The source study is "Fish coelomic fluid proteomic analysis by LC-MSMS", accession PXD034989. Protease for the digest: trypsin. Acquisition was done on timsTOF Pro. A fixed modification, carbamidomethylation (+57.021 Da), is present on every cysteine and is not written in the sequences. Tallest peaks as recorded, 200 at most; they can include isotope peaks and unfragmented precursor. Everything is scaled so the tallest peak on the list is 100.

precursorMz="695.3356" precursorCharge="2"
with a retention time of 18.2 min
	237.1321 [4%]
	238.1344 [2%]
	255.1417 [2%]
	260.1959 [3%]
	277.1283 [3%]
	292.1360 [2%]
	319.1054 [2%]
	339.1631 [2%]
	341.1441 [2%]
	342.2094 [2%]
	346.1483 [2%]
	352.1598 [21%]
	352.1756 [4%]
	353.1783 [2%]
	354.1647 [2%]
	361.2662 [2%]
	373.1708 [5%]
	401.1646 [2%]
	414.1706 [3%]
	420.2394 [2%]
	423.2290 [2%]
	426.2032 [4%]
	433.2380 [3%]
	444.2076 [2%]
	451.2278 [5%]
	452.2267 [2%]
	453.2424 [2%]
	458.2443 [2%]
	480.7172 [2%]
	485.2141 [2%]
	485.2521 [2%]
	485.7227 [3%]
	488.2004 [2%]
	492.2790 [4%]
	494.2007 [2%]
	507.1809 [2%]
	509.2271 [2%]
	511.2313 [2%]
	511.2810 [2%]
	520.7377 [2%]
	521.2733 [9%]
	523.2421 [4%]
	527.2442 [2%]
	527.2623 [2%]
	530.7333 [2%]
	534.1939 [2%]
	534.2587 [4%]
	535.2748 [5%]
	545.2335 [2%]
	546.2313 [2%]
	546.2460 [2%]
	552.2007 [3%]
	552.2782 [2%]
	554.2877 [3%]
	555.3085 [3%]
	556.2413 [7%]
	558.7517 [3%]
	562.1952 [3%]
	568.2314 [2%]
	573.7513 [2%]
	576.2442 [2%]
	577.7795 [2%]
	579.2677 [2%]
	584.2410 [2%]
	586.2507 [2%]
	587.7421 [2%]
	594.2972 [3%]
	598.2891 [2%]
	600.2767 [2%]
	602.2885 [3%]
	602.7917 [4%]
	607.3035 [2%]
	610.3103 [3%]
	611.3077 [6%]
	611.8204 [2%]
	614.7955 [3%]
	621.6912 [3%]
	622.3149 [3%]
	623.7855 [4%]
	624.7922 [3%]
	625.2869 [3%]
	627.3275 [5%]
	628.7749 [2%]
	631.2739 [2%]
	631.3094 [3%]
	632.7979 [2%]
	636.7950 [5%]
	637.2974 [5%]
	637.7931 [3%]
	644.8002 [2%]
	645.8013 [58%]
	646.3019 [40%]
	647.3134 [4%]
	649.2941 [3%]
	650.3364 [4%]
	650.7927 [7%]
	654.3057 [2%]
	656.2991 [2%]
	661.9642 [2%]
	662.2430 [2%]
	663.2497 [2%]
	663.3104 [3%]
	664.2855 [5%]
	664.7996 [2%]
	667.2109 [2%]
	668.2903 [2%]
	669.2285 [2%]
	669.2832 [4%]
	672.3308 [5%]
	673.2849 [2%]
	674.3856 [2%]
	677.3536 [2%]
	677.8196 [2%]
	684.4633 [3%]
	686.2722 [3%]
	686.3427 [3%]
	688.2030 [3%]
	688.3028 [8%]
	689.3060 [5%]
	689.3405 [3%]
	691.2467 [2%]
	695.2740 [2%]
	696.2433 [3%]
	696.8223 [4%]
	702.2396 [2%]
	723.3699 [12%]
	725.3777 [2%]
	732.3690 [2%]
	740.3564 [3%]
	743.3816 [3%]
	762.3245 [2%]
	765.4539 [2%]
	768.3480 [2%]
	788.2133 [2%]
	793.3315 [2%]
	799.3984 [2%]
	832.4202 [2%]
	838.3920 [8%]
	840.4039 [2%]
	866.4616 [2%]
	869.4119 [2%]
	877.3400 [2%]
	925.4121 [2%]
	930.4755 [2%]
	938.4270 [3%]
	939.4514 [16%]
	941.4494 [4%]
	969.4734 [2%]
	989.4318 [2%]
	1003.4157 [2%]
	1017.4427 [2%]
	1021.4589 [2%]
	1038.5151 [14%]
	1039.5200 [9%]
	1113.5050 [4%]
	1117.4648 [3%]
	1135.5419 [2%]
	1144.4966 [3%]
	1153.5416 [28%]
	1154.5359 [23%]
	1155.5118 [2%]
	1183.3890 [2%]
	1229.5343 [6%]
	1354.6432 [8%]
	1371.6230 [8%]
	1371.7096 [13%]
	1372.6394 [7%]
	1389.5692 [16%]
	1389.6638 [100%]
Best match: VHDVTDTTCTLK (very high, 99%)
PTMs: only the fixed ones | Theoretical neutral mass: 1388.6606 Da | Explained intensity: 49% | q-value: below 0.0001 | Observed mass: 1388.657 Da
Assigned peaks: y2 = 260.20; y4 = 521.27; y5 = 622.31; y6 = 723.37; y7 = 838.39; y8 = 939.45; y9 = 1038.52; y10 = 1153.54; y11^2 = 645.80; b2 = 237.13; b3 = 352.16; b4 = 451.23; b5 = 552.28; b7 = 768.35; b8 = 869.41; y10-H2O = 1135.54; y11-H2O^2 = 636.80; b5-H2O = 534.26; b6-H2O = 649.29; b8-H2O^2 = 426.20; a7 = 740.36; prec-H2O^2 = 686.34; prec = 1389.66; b4 iso1 = 452.23; y11-H2O^2 iso1 = 637.30; y11-H2O^2 iso2 = 637.79; y11^2 iso1 = 646.30; y9 iso1 = 1039.52; y10 iso1 = 1154.54